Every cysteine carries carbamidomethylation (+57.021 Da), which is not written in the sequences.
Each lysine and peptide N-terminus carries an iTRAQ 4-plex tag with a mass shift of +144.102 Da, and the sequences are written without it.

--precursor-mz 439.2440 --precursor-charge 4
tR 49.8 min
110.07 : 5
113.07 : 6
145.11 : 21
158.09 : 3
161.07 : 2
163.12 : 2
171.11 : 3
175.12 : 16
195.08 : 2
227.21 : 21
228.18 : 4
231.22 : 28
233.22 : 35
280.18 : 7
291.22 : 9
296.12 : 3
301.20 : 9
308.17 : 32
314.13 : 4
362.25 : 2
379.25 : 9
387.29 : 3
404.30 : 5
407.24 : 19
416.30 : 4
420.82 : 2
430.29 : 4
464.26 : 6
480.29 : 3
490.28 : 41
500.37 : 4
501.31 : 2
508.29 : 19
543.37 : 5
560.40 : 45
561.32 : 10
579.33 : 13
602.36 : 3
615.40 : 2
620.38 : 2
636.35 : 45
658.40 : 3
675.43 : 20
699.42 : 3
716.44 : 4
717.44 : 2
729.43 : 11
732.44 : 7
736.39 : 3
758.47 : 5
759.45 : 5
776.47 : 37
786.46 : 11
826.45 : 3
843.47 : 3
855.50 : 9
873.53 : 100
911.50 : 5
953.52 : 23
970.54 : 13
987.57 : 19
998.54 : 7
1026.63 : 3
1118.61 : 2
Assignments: 873.53 -> y6, 560.40 -> y3, 636.35 -> b5, 490.28 -> b3-H2O, 776.47 -> y5, 308.17 -> b1, 145.11 -> whole tag, 675.43 -> y4, 508.29 -> b3, 407.24 -> b2, 987.57 -> y7, 175.12 -> y1, 579.33 -> b4, 970.54 -> y7-NH3, 561.32 -> b4-H2O, 379.25 -> a2, 280.18 -> a1, 758.47 -> y5-H2O, 759.45 -> y5-NH3, 543.37 -> y3-NH3, 430.29 -> y2-NH3, 314.13 -> internal-PTD, 658.40 -> y4-NH3, 602.36 -> internal-TDLK, 480.29 -> a3, 158.09 -> y1-NH3, 296.12 -> internal-PTD-H2O, 1118.61 -> y8
Assignment: YVTAGMNPTDLKR - 0.99
Chemical formula: C71[13C]6H128N20[15N]2O22S; Calculated monoisotopic mass: 1752.9436 Da; Share of listed intensity explained: 67%; Protein match: Chaperonin GroEL (groEL, Q5F541); Protein's organism: Neisseria gonorrhoeae; Observed mass: 1752.947 Da; Order not fixed by the main ion series: L11-K12

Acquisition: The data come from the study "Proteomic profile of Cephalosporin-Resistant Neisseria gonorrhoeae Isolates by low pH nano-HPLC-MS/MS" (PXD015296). Biological source: Neisseria gonorrhoeae. Conditions of this sample: material: cells; medium: GC agar; time: 20 h growth; extract: whole-cell lysate, tryptic peptides; itraq channels: reference strain ATCC 49226 (114) and three cephalosporin-resistant clinical isolates (115, 116, 117). Digestion was done with trypsin. The mass spectrometer used for acquisition was Q Exactive.